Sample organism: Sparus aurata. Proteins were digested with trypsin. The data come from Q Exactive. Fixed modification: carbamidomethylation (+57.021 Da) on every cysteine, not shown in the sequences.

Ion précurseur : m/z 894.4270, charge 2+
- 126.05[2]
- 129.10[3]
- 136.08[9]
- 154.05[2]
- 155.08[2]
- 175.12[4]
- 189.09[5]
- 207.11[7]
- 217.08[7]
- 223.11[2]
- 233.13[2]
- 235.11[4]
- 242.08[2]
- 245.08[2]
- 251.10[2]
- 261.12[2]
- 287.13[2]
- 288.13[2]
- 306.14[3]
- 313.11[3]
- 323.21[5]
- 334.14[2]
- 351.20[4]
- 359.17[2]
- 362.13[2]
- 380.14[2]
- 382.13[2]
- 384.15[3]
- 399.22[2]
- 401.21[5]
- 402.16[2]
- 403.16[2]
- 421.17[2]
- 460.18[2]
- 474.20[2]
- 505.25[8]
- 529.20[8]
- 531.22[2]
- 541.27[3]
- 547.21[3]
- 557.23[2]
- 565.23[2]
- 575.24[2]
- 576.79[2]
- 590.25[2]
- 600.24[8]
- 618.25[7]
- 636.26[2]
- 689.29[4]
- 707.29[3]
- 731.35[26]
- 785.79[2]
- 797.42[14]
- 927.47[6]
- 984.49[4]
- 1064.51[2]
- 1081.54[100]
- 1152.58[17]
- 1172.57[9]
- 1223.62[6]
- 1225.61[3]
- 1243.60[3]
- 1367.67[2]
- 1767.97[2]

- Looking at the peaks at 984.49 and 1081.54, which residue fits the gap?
  It works out to 97.05, which fits proline (P) (residue mass 97.05).

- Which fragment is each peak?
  {"internal-PG": 155.08, "y1": 175.12, "a2": 207.11, "b2": 235.11, "internal-GSAA": 287.13, "b3-H2O": 288.13, "b3": 306.14, "internal-FAN(+0.98)": 334.14, "internal-PGPV": 351.20, "b4-H2O": 403.16, "b4": 421.17, "b5-H2O": 460.18, "y4": 505.25, "y10++": 541.27, "b6-H2O": 547.21, "internal-PEGCI": 557.23, "b6": 565.23, "y11++": 576.79, "b7-H2O": 618.25, "b7": 636.26, "b8-H2O": 689.29, "b8": 707.29, "y6": 731.35, "y8": 927.47, "y9": 984.49, "y10-NH3": 1064.51, "y10": 1081.54, "y11": 1152.58, "y12": 1223.62, "y14": 1367.67}

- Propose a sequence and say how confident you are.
  SFAN(+0.98)GSAAPGPVPEGCIR (confidence 99%)

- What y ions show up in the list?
  y1, y4, y6, y8, y9, y10, y11, y12 and y14.

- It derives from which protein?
  Glutathione S-transferase omega (GSTO1, A0A671WJM6), residues 6 to 23.

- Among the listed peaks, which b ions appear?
  b2, b3, b4, b6, b7 and b8.